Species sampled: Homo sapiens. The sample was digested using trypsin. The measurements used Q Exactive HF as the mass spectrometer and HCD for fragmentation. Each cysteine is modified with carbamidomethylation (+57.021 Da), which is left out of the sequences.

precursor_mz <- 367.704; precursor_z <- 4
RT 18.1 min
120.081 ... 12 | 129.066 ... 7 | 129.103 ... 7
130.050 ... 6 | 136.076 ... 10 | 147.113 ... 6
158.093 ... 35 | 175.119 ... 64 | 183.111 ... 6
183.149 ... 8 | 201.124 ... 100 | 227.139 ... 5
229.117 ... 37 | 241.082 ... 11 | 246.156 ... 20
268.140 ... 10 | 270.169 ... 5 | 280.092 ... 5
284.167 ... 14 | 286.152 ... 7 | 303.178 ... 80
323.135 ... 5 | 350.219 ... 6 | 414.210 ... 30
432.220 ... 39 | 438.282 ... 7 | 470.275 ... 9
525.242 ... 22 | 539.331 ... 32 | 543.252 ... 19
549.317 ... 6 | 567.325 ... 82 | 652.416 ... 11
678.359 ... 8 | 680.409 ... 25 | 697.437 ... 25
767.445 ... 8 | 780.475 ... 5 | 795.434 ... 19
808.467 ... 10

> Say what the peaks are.
175.12 [y1], 246.16 [y2], 303.18 [y3], 432.22 [y4], 229.12 [b2], 795.43 [b7], 158.09 [y1-NH3], 286.15 [y3-NH3], 414.21 [y4-H2O], 543.25 [y5-NH3], 201.12 [a2], 767.45 [a7], 129.07 [int. GA], 438.28 [int. PLRA], 470.28 [int. LRAE], 567.33 [int. PLRAE], 680.41 [int. PLRAEL]

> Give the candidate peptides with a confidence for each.
VEPLRAELQEGAR [99%]